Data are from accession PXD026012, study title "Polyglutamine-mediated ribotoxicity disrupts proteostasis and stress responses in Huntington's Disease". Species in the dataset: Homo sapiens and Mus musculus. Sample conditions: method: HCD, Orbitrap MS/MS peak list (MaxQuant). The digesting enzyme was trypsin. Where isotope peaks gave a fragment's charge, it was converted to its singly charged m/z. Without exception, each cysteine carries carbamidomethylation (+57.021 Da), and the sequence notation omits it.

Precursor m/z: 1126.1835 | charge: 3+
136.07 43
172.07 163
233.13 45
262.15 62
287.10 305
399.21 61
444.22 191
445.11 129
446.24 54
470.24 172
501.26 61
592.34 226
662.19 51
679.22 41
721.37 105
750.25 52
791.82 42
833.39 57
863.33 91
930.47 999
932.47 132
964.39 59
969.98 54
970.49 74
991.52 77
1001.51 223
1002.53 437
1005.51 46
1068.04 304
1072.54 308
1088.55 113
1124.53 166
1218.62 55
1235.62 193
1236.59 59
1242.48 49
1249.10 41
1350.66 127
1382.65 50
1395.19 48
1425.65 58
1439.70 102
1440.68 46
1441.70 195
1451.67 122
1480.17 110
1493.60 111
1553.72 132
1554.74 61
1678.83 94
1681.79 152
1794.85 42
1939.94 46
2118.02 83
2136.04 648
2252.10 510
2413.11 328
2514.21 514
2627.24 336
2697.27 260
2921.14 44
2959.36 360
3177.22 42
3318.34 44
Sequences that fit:
  NGDMGGM(+15.99)ALTYDPTAALQNGFYAAPYSIAHSR, probability 80%
  NGDM(+15.99)GGMALTYDPTAALQNGFYAAPYSIAHSR, probability 20%
Same sequence; the site is what is uncertain.
Protein: RNA-binding motif, single-stranded-interacting protein 2 (Rbms2, Q8VC70); Location: 243-274; Taxon: Mus musculus; Measured neutral mass: 3375.529 Da
Fragment ions for the first candidate: 930.47 y8+, 2514.21 y23+, 2959.36 y28+, 2627.24 y24+, 2413.11 y22+, 1072.54 y10+, 287.10 b3+, 1068.04 y20++, 1001.51 y9+, 1235.62 y11+, 470.24 y4+, 172.07 b2+, 1681.79 y15+, 1553.72 y14+, 1451.67 y27++, 1493.60 b15-H2O+, 1480.17 y28++, 1439.70 y13+, 863.33 b9+, 2118.02 y20-NH3+, 262.15 y2+, 501.26 y9++, 399.21 y3+, 964.39 b10+, 750.25 b8+, 662.19 b7-NH3+, 1242.48 b12+, 136.07 immonium Y, 1794.85 y16+, 1249.10 y23-NH3++, 679.22 b7+